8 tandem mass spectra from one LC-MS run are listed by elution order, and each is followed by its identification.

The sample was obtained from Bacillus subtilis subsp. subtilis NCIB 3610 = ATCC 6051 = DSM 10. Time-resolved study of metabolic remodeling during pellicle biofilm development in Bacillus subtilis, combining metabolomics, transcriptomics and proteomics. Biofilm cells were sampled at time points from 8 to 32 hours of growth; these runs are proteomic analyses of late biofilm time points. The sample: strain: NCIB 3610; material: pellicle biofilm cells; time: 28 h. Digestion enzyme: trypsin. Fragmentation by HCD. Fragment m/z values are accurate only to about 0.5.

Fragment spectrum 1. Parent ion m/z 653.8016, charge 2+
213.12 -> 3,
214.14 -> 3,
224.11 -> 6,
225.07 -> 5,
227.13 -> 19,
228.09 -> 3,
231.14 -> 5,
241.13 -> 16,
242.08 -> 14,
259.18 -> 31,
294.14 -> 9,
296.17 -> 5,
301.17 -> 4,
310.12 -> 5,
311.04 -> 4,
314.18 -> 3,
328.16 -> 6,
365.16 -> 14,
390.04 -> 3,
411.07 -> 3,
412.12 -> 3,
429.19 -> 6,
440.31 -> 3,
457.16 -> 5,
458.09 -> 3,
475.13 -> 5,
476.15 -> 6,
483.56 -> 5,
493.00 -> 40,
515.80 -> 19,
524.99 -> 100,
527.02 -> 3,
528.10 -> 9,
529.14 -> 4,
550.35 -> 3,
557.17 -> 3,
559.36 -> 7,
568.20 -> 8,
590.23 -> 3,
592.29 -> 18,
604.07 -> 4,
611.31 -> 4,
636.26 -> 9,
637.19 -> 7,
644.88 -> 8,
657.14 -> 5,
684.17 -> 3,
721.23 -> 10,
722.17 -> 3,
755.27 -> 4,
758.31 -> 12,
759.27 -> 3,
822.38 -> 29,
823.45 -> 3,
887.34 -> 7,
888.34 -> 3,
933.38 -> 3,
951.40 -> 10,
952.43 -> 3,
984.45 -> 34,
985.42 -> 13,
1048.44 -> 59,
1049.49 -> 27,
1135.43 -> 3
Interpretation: NGSPETEVQAM[Oxidation]K
Estimated confidence: 99%
Matched intensity: 57%
Order not fixed by the main ion series: N1-G2, V8-Q9, M11-K12
Annotated peaks: a3+ 231.14; b3-H2O+ 241.13; b3+ 259.18; y2+ 294.14; a4+ 328.16; y3+ 365.16; a5+ 457.16; y4-H2O+ 475.13; y9-H2O++ 515.80; y9++ 524.99; y5+ 592.29; prec-H2O++ 644.88; y6+ 721.23; y6+ iso1 722.17; y7+ 822.38; y7+ iso1 823.45; y8-H2O+ 933.38; y8+ 951.40; y8+ iso1 952.43; y9+ 1048.44; y9+ iso1 1049.49; y10+ 1135.43

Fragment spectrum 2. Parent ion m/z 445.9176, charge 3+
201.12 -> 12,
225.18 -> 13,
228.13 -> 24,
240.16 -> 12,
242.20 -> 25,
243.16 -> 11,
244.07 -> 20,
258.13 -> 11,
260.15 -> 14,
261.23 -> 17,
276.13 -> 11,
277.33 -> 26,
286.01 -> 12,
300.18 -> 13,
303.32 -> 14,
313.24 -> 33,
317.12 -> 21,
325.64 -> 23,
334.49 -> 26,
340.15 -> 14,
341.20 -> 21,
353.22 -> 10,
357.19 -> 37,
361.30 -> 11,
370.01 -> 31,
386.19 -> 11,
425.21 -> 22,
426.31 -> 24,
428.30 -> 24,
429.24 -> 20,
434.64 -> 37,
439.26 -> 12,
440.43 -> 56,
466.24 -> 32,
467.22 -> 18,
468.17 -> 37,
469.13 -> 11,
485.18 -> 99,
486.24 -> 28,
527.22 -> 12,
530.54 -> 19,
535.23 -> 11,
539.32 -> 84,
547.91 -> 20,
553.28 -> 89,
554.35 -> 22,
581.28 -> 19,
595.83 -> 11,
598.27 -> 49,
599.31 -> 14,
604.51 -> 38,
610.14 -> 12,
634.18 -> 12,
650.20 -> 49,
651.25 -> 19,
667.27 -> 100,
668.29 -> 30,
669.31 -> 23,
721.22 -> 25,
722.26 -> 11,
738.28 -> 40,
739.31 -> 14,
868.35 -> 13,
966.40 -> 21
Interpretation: KLQDLANSYRK
Estimated confidence: 99%
Matched intensity: 44%
Order not fixed by the main ion series: Y9-K11
Annotated peaks: b2+ 242.20; y4++ 277.33; y7++ 426.31; y3+ 466.24; b4-NH3+ 468.17; b4-NH3+ iso1 469.13; b4+ 485.18; b4+ iso1 486.24; y4-H2O+ 535.23; y9++ 547.91; y4+ 553.28; y4+ iso1 554.35; b5+ 598.27; b5+ iso1 599.31; y10++ 604.51; y5+ 667.27; y5+ iso1 668.29; y6+ 738.28; y6+ iso1 739.31; y8+ 966.40

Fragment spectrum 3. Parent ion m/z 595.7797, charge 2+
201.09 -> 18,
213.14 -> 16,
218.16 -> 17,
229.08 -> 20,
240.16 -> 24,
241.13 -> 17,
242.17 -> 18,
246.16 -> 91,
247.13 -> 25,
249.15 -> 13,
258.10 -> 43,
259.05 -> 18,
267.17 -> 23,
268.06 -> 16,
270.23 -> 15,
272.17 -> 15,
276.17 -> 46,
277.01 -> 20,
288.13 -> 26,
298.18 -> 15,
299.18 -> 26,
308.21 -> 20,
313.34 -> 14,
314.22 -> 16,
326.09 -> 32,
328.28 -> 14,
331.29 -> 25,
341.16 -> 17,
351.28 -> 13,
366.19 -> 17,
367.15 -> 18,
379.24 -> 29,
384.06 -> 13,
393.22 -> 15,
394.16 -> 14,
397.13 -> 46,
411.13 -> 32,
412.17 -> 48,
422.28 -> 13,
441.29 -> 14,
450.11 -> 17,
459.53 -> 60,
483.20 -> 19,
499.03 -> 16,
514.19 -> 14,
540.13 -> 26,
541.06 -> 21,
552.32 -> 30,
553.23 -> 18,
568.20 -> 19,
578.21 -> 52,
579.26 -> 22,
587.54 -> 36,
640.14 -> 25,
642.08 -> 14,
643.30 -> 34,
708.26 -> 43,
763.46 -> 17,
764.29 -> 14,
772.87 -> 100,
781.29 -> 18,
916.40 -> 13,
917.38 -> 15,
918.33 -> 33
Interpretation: C[Carbamidomethyl]IHEVFEEK
Estimated confidence: 95%
Matched intensity: 22%
Order not fixed by the main ion series: C1-I2, F6-E7, E8-K9
Annotated peaks: a2+ 246.16; y2+ 276.17; y5++ 326.09; b3-H2O+ 393.22; b3+ 411.13; y7++ 459.53; b4+ 540.13; y4+ 552.32; y7+ 917.38

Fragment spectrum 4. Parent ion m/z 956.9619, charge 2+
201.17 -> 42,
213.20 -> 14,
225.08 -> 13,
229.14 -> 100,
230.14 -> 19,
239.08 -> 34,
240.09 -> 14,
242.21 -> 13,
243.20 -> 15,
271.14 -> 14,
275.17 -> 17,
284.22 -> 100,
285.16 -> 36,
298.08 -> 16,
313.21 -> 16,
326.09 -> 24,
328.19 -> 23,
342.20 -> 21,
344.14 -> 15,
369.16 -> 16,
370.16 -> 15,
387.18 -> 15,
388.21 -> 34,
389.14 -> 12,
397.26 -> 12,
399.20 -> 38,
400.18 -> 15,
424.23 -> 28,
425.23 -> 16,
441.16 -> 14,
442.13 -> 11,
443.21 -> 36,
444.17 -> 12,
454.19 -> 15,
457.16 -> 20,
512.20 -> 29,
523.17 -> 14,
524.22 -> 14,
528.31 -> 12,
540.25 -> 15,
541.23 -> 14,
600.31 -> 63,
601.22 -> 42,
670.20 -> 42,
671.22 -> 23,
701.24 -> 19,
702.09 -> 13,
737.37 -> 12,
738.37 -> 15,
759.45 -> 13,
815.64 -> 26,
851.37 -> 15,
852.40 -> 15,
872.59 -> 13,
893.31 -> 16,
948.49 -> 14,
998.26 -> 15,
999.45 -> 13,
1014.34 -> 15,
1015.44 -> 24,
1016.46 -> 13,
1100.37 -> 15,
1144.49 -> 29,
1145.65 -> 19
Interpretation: VEVDIEETDNVGTLHDK
Estimated confidence: 99%
Matched intensity: 28%
Order not fixed by the main ion series: V1-E2, I5-N10, G12-T13, H15-K17
Annotated peaks: a2+ 201.17; b2+ 229.14; b3+ 328.19; y3+ 399.20; b4+ 443.21; b4+ iso1 444.17; y4+ 512.20; a5+ 528.31; y6+ 670.20; y6+ iso1 671.22; b10+ 1144.49; b10+ iso1 1145.65

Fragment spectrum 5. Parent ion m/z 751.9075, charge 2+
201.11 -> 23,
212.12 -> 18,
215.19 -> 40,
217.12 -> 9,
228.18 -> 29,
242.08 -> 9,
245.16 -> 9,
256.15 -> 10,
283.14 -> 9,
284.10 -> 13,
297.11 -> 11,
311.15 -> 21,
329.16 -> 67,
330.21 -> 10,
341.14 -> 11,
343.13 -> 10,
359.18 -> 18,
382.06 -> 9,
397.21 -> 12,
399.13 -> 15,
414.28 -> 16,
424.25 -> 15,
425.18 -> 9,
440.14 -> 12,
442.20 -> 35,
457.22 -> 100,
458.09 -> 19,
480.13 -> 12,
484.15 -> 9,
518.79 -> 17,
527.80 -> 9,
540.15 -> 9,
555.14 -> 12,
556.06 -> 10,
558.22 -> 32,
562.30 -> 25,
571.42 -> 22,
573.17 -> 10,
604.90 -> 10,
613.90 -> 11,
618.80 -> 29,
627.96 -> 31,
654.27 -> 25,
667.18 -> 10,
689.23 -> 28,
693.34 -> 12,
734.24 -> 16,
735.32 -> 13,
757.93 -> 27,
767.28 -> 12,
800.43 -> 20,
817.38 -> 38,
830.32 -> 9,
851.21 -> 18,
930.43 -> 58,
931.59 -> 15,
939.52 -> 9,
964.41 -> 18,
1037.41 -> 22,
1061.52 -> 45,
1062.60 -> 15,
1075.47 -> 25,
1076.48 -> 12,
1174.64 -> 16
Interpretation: TLNLMIQMTPNVK
Estimated confidence: 99%
Matched intensity: 48%
Order not fixed by the main ion series: T1-L2, P10-K13
Annotated peaks: b2+ 215.19; y2-H2O+ 228.18; b3-H2O+ 311.15; b3+ 329.16; y3-NH3+ 343.13; a4+ 414.28; b4-H2O+ 424.25; b4+ 442.20; y4+ 457.22; y4+ iso1 458.09; y5+ 558.22; b5+ 573.17; y6+ 689.23; y7+ 817.38; y8+ 930.43; y8+ iso1 931.59; y9+ 1061.52; y9+ iso1 1062.60; y10+ 1174.64

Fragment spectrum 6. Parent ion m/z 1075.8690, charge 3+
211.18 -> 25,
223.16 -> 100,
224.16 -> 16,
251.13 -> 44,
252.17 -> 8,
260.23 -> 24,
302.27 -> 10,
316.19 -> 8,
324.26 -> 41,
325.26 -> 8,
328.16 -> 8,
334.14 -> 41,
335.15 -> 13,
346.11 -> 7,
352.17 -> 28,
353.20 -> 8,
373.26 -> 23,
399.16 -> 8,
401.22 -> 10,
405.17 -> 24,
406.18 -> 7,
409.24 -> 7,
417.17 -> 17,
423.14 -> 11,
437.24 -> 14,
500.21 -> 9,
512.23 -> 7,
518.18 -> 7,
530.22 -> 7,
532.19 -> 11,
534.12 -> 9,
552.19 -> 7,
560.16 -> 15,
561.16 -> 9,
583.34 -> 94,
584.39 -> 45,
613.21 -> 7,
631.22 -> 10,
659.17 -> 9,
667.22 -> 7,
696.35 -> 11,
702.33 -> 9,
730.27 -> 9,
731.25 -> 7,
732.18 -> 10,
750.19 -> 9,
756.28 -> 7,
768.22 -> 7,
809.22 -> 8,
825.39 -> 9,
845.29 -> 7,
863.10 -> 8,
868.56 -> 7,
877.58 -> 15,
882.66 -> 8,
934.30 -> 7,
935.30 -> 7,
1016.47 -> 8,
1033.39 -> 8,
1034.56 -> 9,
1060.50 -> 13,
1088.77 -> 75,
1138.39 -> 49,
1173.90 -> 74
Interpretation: SYTAEDTLAVGSYDHPVYNSTEEIPLLLK
Estimated confidence: 90%
Matched intensity: 49%
Order not fixed by the main ion series: S1-Y2, L8-S12, Y13-E22, P25-L26, L28-K29
Annotated peaks: a2+ 223.16; b2+ 251.13; y2+ 260.23; a3+ 324.26; b3-H2O+ or b6++ 334.14; b3+ 352.17; b3+ iso1 353.20; y3+ 373.26; b4-H2O+ 405.17; b4-H2O+ iso1 406.18; b4+ 423.14; b5-H2O+ 534.12; b5+ 552.19; y5+ 583.34; y5+ iso1 584.39; b6+ 667.22; y6+ 696.35; b7-H2O+ 750.19; b7+ 768.22; y7+ 825.39; b16-H2O++ 845.29; y17++ 1016.47

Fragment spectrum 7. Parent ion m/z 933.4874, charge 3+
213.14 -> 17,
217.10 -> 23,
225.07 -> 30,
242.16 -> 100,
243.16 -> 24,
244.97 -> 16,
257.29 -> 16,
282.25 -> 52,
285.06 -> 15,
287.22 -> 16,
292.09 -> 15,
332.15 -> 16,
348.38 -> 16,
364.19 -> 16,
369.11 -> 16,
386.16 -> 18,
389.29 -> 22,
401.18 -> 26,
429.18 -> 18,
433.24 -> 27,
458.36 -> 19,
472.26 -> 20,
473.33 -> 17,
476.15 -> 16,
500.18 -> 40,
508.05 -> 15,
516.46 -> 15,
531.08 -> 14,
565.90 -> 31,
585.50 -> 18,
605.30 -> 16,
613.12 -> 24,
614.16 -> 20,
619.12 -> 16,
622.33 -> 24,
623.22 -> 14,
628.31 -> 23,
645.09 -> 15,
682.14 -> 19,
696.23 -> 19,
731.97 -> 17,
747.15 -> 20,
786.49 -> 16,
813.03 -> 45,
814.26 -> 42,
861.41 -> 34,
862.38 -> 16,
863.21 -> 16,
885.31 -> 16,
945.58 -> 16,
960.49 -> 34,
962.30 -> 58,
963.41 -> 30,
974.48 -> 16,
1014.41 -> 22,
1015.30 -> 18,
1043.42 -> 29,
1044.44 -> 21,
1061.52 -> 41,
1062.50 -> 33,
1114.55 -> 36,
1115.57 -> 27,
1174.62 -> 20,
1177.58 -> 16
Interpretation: KPEAFAAAVEYYVNAISLNGASVSQAK
Estimated confidence: 99%
Matched intensity: 28%
Order not fixed by the main ion series: K1-F5, Y12-A15, N19-A21, S22-V23, S24-K27
Annotated peaks: y4++ 217.10; b5++ 287.22; y4+ 433.24; b10++ 508.05; y6+ 619.12; b8+ 786.49; b15++ 813.03; y9+ 861.41; y9+ iso1 862.38; b9+ 885.31; b18-H2O++ 960.49; y10+ 974.48; b10+ 1014.41; b10+ iso1 1015.30; y11+ 1061.52; y11+ iso1 1062.50; y12+ 1174.62; b11+ 1177.58

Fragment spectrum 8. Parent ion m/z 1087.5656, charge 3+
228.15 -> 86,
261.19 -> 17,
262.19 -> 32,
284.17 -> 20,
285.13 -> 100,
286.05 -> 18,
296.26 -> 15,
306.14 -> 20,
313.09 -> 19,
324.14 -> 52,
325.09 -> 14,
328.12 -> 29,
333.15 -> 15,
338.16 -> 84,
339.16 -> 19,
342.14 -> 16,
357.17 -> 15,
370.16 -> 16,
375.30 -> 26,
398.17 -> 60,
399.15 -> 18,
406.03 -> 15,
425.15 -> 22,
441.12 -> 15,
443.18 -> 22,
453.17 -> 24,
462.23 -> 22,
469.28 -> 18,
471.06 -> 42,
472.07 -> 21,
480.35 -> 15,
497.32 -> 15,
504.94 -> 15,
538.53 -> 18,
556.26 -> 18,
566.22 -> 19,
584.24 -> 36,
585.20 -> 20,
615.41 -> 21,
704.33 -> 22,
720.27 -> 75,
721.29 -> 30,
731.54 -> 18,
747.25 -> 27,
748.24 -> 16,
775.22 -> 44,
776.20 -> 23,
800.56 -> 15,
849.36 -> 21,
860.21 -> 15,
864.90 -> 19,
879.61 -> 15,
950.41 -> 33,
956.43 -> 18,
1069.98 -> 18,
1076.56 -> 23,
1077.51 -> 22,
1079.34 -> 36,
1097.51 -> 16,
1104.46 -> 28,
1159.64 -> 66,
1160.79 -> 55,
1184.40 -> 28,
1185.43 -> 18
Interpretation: EGHFLYIDEINMAKPETLPILNGVLDYR
Estimated confidence: 99%
Matched intensity: 35%
Order not fixed by the main ion series: E1-H3, I7-E9, I10-A13, P15-L18, P19-G23, Y27-R28
Annotated peaks: b3-H2O+ 306.14; b3+ 324.14; y5++ 333.15; y2+ 338.16; a4+ 443.18; y3+ 453.17; b4+ 471.06; a5+ 556.26; y4+ 566.22; b5+ 584.24; y6-H2O+ 704.33; b6+ 747.25; b6+ iso1 748.24; y14++ 800.56; y15++ 864.90; y19++ 1079.34; b9+ 1104.46; y10+ 1159.64; y10+ iso1 1160.79